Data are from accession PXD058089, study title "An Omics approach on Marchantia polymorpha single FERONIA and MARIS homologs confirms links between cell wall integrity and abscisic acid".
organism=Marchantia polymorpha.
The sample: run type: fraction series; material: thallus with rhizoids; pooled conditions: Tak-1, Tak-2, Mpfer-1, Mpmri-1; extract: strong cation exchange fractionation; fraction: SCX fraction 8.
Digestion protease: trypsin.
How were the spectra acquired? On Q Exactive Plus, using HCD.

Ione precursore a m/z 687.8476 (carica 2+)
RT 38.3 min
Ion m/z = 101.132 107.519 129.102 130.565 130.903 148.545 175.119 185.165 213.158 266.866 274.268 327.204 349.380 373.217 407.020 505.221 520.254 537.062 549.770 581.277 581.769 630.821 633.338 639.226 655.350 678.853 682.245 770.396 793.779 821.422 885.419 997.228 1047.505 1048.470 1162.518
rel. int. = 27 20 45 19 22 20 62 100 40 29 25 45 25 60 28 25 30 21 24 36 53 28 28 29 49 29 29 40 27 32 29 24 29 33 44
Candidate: IVNYN[Deamidated]HIM[Oxidation]PTR 0.99
Formula: C60H95N17O18S
Monoisotopic mass: 1373.6762 Da
Share of listed intensity explained: 54%
Protein: 60S ribosomal protein L27 (AXG93_2278s1100, A0A176WHH2)
Precursor neutral mass: 1373.681 Da
Labelled peaks:
185.17  a2
175.12  y1
373.22  y3
581.77  y9^2+
327.20  b3
1162.52  y9
770.40  y6
213.16  b2
1048.47  y8
821.42  y7-CH4SO
520.25  y4
678.85  precursor-H2O^2+
885.42  y7
633.34  y5
549.77  y9-CH4SO^2+